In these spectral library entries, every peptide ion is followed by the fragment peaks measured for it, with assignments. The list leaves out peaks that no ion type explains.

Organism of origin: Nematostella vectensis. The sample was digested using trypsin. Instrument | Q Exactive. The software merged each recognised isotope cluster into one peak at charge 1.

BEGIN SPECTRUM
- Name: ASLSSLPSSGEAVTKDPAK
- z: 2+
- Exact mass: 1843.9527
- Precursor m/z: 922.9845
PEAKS
129.102/2 = y1-H2O+
147.113/3 = y1+
201.123/4 = y2-NH3+
254.150/8 = b3-H2O+
270.144/5 = SLS-H2O internal
272.160/2 = b3+
288.155/2 = SLS internal
315.203/18 = y3+
341.182/3 = b4-H2O+
357.176/1 = GEAV internal
359.192/4 = b4+
428.213/8 = b5-H2O+
541.300/7 = b6-H2O+
559.316/1 = b6+
659.372/7 = y6+
700.371/2 = y14++
758.437/1 = y7+
829.478/2 = y8+
913.987/2 = precursor-H2O++
1189.614/1 = y12+
1286.658/100 = y13+
1530.761/3 = b16+
1844.961/48 = precursor+
END SPECTRUM
Certainty: 99%

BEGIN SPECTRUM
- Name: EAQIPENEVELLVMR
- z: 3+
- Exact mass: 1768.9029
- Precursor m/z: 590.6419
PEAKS
175.119/30 = y1+
183.077/11 = b2-H2O+
289.132/6 = y2-NH3+
306.159/18 = y2+
311.134/53 = b3-H2O+
329.145/37 = b3+
341.146/14 = PEN internal
405.227/38 = y3+
470.188/35 = PENE internal
518.312/46 = y4+
569.256/6 = PENEV internal
631.396/48 = y5+
664.846/8 = y11++
698.295/12 = PENEVE internal
742.425/6 = y6-H2O+
760.438/100 = y6+
859.508/26 = y7+
911.409/8 = b8+
1102.594/16 = y9+
END SPECTRUM
Certainty: 99%

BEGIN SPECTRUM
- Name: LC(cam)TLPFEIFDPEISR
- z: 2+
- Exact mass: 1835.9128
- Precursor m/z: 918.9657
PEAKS
175.119/8 = y1+
274.122/18 = b2+
357.158/29 = b3-H2O+
374.172/9 = PFE internal
375.170/29 = b3+
470.244/7 = b4-H2O+
601.331/72 = y5+
716.359/10 = y6+
863.427/13 = y7+
976.508/13 = y8+
1105.551/8 = y9+
1349.673/100 = y11+
1563.804/8 = y13+
END SPECTRUM
Certainty: 99%

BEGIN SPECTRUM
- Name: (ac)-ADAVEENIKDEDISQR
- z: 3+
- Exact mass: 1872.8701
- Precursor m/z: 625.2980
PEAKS
159.076/9 = DA-CO internal
173.128/5 = IS-CO internal
175.119/14 = y1+
187.071/7 = DA internal
201.123/21 = IS internal
229.082/32 = b2+
229.117/18 = VE internal
244.093/5 = EN internal
272.124/20 = a3+
300.119/52 = b3+
303.176/5 = y2+
355.123/8 = EEN-H2O internal
373.135/10 = EEN internal
390.210/19 = y3+
399.188/7 = b4+
503.294/22 = y4+
618.320/12 = y5+
664.821/7 = y11-H2O++
747.359/10 = y6+
862.387/36 = y7+
880.922/11 = y15++
990.483/50 = y8+
1103.564/8 = y9+
1217.610/21 = y10+
1346.656/27 = y11+
1457.684/36 = y12-H2O+
1475.696/100 = y12+
1557.751/7 = y13-NH3+
1574.763/72 = y13+
1645.804/23 = y14+
END SPECTRUM
Certainty: 99%